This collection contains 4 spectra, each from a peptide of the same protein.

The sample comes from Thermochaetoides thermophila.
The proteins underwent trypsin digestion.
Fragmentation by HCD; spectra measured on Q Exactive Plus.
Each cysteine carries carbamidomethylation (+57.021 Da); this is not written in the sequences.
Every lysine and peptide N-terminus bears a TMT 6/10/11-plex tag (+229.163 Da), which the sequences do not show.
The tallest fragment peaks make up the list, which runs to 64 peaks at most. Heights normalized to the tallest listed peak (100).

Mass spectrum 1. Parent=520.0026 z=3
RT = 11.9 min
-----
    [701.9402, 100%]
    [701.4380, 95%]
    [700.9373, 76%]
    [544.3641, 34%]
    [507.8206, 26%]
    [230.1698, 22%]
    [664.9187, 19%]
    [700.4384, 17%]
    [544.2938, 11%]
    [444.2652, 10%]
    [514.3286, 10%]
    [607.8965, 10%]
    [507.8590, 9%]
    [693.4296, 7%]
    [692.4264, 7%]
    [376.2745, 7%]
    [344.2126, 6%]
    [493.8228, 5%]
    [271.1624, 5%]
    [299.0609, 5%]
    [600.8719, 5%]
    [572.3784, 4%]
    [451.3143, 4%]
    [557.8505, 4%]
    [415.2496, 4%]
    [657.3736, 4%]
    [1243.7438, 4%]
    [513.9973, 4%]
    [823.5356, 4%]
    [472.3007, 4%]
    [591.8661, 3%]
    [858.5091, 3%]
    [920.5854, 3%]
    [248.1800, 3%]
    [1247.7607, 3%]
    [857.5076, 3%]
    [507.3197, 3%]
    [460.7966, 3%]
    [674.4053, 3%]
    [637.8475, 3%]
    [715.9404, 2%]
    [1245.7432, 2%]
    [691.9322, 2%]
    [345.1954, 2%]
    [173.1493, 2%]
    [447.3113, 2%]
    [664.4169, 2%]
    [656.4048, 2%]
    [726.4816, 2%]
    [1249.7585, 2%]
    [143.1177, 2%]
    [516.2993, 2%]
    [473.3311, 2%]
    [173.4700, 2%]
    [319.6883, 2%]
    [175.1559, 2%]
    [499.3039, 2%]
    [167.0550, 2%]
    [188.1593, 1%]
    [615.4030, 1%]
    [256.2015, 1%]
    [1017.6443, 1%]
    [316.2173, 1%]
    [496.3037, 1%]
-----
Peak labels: 376.2745 (y1); 447.3113 (y2); 544.3641 (y3); 451.3143 (y4²⁺); 507.8590 (y5²⁺); 572.3784 (y6²⁺); 607.8965 (y7²⁺); 344.2126 (b1); 415.2496 (b2); 544.2938 (b3); 657.3736 (b4); 507.8206 (b5²⁺); 591.8661 (b7²⁺); 499.3039 (b5-NH3²⁺); 316.2173 (a1); 516.2993 (a3); 513.9973 (p-H2O³⁺); 514.3286 (p-NH3³⁺); 230.1698 (intact tag)
Interpretation: NAELKPAK
Certainty: firm
Likely also present: DVPPPPPKPR, charge 3, m/z 519.99; its peaks: 444.2652 (b2); 726.4816 (y4); 823.5356 (y5); 920.5854 (y6); 1017.6443 (y7)

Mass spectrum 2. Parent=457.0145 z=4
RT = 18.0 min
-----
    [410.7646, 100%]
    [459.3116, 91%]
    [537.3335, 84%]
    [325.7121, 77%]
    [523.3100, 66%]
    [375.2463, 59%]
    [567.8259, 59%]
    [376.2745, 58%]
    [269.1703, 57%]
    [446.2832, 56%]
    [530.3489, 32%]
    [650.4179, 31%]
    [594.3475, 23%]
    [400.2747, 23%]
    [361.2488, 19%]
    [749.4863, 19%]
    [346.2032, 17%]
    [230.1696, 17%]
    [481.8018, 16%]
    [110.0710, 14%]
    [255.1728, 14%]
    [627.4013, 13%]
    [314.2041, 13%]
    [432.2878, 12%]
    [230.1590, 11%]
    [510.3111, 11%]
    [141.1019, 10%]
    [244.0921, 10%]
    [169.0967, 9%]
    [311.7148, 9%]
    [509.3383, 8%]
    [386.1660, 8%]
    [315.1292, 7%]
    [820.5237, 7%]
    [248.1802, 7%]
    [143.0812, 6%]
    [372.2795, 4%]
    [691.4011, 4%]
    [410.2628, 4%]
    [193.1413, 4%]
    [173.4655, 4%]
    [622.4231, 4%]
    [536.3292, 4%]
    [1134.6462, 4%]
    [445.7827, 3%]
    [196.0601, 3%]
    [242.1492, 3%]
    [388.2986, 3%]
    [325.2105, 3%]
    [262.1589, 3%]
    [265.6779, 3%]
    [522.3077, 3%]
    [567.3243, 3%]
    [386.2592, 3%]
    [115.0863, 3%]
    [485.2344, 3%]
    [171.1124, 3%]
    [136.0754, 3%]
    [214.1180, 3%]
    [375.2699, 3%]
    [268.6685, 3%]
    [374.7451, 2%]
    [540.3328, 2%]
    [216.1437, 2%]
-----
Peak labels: 376.2745 (y1); 523.3100 (y2); 262.1589 (y2²⁺); 594.3475 (y3); 691.4011 (y4); 346.2032 (y4²⁺); 400.2747 (b2); 537.3335 (b3); 269.1703 (b3²⁺); 650.4179 (b4); 325.7121 (b4²⁺); 749.4863 (b5); 375.2463 (b5²⁺); 820.5237 (b6); 410.7646 (b6²⁺); 446.2832 (b7²⁺); 481.8018 (b8²⁺); 510.3111 (b9²⁺); 1134.6462 (b10); 567.8259 (b10²⁺); 459.3116 (y2-CH4SO); 230.1590 (y2-CH4SO²⁺); 530.3489 (y3-CH4SO); 627.4013 (y4-CH4SO); 314.2041 (y4-CH4SO²⁺); 372.2795 (a2); 509.3383 (a3); 622.4231 (a4); 115.0863 (int. AA-CO); 141.1019 (int. PA-CO); 143.0812 (int. AA); 169.0967 (int. PA); 171.1124 (int. VA); 214.1180 (int. AAA); 242.1492 (int. VAA); 244.0921 (int. AGD); 315.1292 (int. AAGD); 110.0710 (imm H); 230.1696 (intact tag)
Interpretation: GLHLVAAAGDPAM(+15.99)K
Certainty: firm

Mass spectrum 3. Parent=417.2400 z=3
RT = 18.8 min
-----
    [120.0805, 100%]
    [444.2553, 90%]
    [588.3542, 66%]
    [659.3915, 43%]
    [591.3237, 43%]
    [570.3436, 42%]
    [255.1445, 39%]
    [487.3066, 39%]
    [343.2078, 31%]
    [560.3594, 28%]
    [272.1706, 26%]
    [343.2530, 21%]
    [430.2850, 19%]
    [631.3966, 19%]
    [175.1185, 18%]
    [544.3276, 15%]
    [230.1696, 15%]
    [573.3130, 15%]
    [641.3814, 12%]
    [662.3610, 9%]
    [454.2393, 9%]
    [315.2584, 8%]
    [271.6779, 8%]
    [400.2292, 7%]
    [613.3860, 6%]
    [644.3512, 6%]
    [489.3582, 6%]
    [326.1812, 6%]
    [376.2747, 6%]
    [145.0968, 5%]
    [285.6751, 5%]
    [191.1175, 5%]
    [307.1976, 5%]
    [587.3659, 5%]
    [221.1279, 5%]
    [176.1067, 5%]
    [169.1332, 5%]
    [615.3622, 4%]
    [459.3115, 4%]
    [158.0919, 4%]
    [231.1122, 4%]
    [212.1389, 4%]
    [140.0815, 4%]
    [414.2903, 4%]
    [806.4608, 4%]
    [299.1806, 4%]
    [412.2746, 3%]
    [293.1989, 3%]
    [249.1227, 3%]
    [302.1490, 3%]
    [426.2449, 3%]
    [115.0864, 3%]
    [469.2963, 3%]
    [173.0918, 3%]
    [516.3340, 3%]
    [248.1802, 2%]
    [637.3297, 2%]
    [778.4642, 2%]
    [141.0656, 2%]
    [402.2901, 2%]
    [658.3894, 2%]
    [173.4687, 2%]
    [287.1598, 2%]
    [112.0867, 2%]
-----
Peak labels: 175.1185 (y1); 272.1706 (y2); 343.2078 (y3); 444.2553 (y4); 591.3237 (y5); 662.3610 (y6); 454.2393 (y9²⁺); 343.2530 (b1); 430.2850 (b2); 487.3066 (b3); 588.3542 (b4); 659.3915 (b5); 806.4608 (b6); 158.0919 (y1-NH3); 255.1445 (y2-NH3); 326.1812 (y3-NH3); 426.2449 (y4-H2O); 573.3130 (y5-H2O); 287.1598 (y5-H2O²⁺); 644.3512 (y6-H2O); 412.2746 (b2-H2O); 469.2963 (b3-H2O); 570.3436 (b4-H2O); 641.3814 (b5-H2O); 315.2584 (a1); 402.2901 (a2); 459.3115 (a3); 560.3594 (a4); 631.3966 (a5); 778.4642 (a6); 145.0968 (int. TA-CO); 173.0918 (int. TA); 221.1279 (int. FT-CO); 231.1122 (int. FT-H2O); 249.1227 (int. FT); 112.0867 (imm R-NH3); 120.0805 (imm F); 230.1696 (intact tag)
Interpretation: LSGTAFTAPR
Certainty: firm

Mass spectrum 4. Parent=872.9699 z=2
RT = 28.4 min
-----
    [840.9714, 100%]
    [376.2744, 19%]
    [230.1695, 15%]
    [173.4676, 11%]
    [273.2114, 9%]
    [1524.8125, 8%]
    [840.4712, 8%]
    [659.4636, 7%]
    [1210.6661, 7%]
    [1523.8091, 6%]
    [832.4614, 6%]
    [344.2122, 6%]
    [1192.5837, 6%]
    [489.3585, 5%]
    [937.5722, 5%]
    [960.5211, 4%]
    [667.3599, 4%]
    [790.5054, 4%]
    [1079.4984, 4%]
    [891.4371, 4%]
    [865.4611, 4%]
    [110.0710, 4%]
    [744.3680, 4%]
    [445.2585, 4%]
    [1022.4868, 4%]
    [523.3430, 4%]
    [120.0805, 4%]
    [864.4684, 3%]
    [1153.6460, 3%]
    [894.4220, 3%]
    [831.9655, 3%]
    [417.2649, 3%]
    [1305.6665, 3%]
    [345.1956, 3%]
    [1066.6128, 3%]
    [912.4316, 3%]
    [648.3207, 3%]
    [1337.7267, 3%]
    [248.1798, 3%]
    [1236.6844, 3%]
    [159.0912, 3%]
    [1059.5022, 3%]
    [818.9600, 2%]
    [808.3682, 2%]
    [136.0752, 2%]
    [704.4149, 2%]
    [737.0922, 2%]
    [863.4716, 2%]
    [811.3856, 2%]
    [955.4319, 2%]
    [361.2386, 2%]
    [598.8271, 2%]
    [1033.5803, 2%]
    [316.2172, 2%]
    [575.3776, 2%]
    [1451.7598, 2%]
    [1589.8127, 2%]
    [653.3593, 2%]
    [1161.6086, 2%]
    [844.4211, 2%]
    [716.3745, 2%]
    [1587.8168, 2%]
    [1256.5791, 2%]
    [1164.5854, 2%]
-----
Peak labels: 376.2744 (y1); 489.3585 (y2); 659.4636 (y4); 790.5054 (y5); 937.5722 (y6); 1066.6128 (y7); 1153.6460 (y8); 344.2122 (b1); 445.2585 (b2); 808.3682 (b5); 955.4319 (b6); 1256.5791 (b9); 1236.6844 (y9-CH4SO); 1337.7267 (y10-CH4SO); 744.3680 (b5-CH4SO); 891.4371 (b6-CH4SO); 1079.4984 (b8-CH4SO); 1192.5837 (b9-CH4SO); 1305.6665 (b10-CH4SO); 316.2172 (a1); 417.2649 (a2); 840.9714 (p-CH4SO²⁺); 120.0805 (imm F); 230.1695 (intact tag)
Interpretation: NTM(+15.99)SEFMGLIK
Certainty: firm

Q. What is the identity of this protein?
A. homogentisate 1,2-dioxygenase (CTHT_0044520, G0S946, Chaetomium thermophilum).

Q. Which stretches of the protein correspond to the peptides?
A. LSGTAFTAPR (50-59), GLHLVAAAGDPAMK (125-138), NTMSEFMGLIK (357-367), NAELKPAK (406-413).

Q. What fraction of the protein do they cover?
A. Together they cover 43 out of 471 residues (9%).